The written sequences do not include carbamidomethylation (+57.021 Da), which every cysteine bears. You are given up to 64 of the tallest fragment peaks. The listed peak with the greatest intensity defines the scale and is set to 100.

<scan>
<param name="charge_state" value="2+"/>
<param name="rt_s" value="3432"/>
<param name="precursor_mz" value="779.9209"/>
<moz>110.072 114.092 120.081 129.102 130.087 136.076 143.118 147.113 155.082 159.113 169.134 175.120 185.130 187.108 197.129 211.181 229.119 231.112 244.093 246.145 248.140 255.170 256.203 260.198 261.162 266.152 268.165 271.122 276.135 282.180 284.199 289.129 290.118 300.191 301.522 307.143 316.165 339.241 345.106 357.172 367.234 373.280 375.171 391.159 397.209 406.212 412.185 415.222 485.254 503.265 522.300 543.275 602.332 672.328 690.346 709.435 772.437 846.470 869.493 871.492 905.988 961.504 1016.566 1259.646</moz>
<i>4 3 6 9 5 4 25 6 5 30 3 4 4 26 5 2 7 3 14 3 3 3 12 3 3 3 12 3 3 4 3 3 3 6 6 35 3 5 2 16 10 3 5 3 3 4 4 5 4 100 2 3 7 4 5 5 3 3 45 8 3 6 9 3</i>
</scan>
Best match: SVIDQFPGLVPVCK
Chance of being right: 0.99
Formula: C71H115N17O20S | Intensity explained: 71% | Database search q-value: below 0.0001 | Measured neutral mass: 1557.827 Da
What each peak is:
120.081,imm(F)
129.102,y1-H2O
130.087,y1-NH3
147.113,y1
155.082,int PG
159.113,a2
169.134,int VP-CO
187.108,b2
197.129,int VP
229.119,int ID
244.093,int DQ
248.140,int QF-CO
268.165,int PGL
276.135,int QF
282.180,b3-H2O
290.118,y2-NH3
300.191,b3
307.143,y2
367.234,int PGLV
391.159,int DQF
397.209,b4-H2O
406.212,y3
415.222,b4
485.254,y4-H2O
503.265,y4
543.275,b5
602.332,y5
672.328,b6-H2O
690.346,b6
772.437,y7
869.493,y8
1016.566,y9
1259.646,y11

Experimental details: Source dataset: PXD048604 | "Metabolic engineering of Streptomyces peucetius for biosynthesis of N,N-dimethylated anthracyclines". The sample material stems from Streptomyces peucetius subsp. caesius. Cleaved with trypsin. Mass spectrometer Q Exactive HF, fragmentation HCD.